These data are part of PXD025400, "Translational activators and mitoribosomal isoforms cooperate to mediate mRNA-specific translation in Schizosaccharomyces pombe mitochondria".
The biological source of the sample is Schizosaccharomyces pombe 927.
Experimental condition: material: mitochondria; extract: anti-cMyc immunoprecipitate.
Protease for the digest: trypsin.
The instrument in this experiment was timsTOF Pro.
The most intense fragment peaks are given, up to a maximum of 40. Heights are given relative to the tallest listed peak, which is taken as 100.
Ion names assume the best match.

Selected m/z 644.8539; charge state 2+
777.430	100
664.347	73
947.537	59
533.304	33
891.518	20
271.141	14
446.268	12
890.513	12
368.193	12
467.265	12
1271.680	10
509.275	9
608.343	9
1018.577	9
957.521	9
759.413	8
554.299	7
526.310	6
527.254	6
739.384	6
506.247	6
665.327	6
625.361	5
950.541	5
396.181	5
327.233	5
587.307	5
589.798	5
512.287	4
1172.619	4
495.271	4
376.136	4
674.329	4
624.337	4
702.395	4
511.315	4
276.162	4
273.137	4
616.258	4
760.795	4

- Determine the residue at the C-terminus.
  R, that is, arginine.

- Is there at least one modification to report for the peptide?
  Nope.

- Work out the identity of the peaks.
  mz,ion
446.27,y4
533.30,y5 +S
664.35,y6 +M
777.43,y7 +L
890.51,y8 +L
947.54,y9 +G
1018.58,y10 +A
271.14,b3 +VGN
512.29,b6 +AGL
625.36,b7 +L
759.41,y7-H2O
1172.62,y12-NH3
608.34,b7-NH3
739.38,b8-NH3

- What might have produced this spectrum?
  1. VGNAGLLMSGLTR: secure, 99%

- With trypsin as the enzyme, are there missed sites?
  No missed sites.

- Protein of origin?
  Uncharacterized protein C663.15c (SPCC663.15c, O74521), residues 275 to 287.